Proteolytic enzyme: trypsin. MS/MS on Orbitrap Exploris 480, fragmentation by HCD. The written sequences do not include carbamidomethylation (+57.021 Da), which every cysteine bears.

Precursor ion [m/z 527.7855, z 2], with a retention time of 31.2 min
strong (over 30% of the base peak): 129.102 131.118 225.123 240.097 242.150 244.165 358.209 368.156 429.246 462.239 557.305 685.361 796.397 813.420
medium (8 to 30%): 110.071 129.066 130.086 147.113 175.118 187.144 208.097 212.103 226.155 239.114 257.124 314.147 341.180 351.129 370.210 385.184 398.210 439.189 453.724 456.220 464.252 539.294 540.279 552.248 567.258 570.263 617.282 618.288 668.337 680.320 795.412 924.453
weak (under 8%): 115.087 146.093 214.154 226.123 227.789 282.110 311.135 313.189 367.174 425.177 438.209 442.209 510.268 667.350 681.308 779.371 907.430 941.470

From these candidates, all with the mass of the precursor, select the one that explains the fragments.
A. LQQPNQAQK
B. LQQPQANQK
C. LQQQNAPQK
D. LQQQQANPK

Answer: D

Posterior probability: 99%
Peak labels: {"y1-H2O": 129.10, "y1-NH3": 130.09, "y1": 147.11, "int(NP)": 212.10, "a2": 214.15, "b2-NH3": 225.12, "y2-H2O": 226.16, "b2": 242.15, "y2": 244.17, "int(QQ)": 257.12, "int(QAN)": 314.15, "y3-NH3": 341.18, "y3": 358.21, "b3": 370.21, "int(QQQ)": 385.18, "y4": 429.25, "int(QQQA)": 456.22, "y5-NH3": 540.28, "y5": 557.31, "y6-NH3": 668.34, "y6": 685.36, "y7-NH3": 796.40, "y7": 813.42, "y8-NH3": 924.45, "y8": 941.47}